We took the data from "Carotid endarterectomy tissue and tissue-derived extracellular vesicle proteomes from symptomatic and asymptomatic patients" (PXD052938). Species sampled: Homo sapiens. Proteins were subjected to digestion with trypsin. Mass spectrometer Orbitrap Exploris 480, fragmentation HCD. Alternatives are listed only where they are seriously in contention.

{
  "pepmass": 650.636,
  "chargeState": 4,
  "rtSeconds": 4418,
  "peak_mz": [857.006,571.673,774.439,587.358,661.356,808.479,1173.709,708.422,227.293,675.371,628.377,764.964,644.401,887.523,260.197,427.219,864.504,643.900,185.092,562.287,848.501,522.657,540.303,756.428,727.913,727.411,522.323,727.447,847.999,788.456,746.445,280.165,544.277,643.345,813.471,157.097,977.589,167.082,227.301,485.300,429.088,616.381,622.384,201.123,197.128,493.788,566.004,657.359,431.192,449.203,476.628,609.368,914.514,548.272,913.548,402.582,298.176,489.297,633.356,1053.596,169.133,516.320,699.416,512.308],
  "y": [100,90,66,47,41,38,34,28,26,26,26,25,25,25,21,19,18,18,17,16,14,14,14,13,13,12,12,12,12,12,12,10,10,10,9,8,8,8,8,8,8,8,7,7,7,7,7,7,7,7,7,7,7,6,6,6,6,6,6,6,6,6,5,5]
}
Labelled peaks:
y2 260.197
y5 628.377
y6 727.447
y7 864.504
y8 977.589
y8++ 489.297
y10 1173.709
y10++ 587.358
y11++ 643.900
y12++ 708.422
y13++ 764.964
y14++ 808.479
y15++ 857.006
y15+++ 571.673
y16++ 913.548
y16+++ 609.368
b2 197.128
b5 548.272
b6 661.356
b7 774.439
b8 887.523
y12-H2O++ 699.416
y15-H2O++ 847.999
y15-NH3++ 848.501
b6-H2O 643.345
b7-H2O 756.428
b10-H2O 1053.596
a2 169.133
a6 633.356
a7 746.445
int PS-CO 157.097
int PS-H2O 167.082
int PS 185.092
int SL 201.123
int LPS-H2O 280.165
int LPS 298.176
int PSLE 427.219
int PSYT 449.203
int PSLEL 540.303
int PSYTL 562.287
int PSYTLI 675.371
y11++ iso1 644.401
Likeliest peptide: VPSYTLILPSLELPVLHVPRN[Deamidated]LK (0.90); else VPSYTLILPSLELPVLHVPR[Deamidated]NLK (0.05)
Formula: C123H203N29O32
Calculated mass: 2598.5149 Da
Backbone bonds with an ion: 15 of 22
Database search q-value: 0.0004
Species: Homo sapiens
Order not shown by the fragments: V1-P2, S3-T5, P14-V15, P19-N21, L22-K23